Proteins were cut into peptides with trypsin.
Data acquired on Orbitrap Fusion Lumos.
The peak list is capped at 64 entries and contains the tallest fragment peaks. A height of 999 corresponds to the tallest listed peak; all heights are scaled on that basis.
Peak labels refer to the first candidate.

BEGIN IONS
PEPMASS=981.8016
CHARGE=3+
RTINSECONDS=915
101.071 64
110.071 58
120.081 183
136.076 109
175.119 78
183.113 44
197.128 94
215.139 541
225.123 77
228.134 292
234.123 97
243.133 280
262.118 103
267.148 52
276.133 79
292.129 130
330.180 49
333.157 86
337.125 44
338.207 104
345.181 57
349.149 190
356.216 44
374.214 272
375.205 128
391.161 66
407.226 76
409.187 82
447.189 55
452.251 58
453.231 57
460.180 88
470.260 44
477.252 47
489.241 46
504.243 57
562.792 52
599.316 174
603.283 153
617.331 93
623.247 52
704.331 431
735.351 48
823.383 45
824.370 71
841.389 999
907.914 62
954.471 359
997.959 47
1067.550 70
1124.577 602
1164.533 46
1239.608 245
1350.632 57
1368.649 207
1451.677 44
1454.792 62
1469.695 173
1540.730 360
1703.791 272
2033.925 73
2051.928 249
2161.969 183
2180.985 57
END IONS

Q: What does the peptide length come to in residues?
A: The peptide is 25 residues long.

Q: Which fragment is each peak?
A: 175.119 y1 +R, 374.214 y3 +QA, 489.241 y4 +D, 603.283 y5 +N, 704.331 y6 +T, 841.389 y7 +H, 954.471 y8 +I, 1067.550 y9 +L, 1124.577 y10 +G, 562.792 y10(2+), 1239.608 y11 +D, 1368.649 y12 +E, 1469.695 y13 +T, 735.351 y13(2+), 1540.730 y14 +A, 1703.791 y15 +Y, 997.959 y17(2+) +YQ, 2051.928 y18 +G, 243.133 b2 +EI, 356.216 b3 +L, 470.260 b4 +N, 617.331 b5 +F, 823.383 y7-18, 824.370 y7-17, 1350.632 y12-18, 1451.677 y13-18, 907.914 y16-17(2+), 2033.925 y18-18, 2161.969 y19-18, 225.123 b2-18, 338.207 b3-18, 452.251 b4-18, 453.231 b4-17, 599.316 b5-18, 215.139 a2, 228.134 LN internal, 234.123 NF-28 internal, 262.118 NF internal, 276.133 FQ internal, 292.129 YQ internal, 333.157 FQG internal, 349.149 QGY internal, 375.205 LNF internal, 409.187 NFF internal, 101.071 immonium Q, 110.071 immonium H, 120.081 immonium F, 136.076 immonium Y

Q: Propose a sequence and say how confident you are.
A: EILNFFQGYQYATEDGLIHTNDQAR
Probability correct: 99%
Alternatives: nothing close

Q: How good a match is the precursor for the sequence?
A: Compared with the calculated m/z (981.8018), the error amounts to -0.2 ppm.

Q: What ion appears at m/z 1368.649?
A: m/z 1368.649 is identified as y12, representing the last 12 residues (EDGLIHTNDQAR), charge 1+.

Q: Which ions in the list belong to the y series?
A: y1, y3, y4, y5, y6, y7, y8, y9, y10, y11, y12, y13, y14, y15, y17 and y18.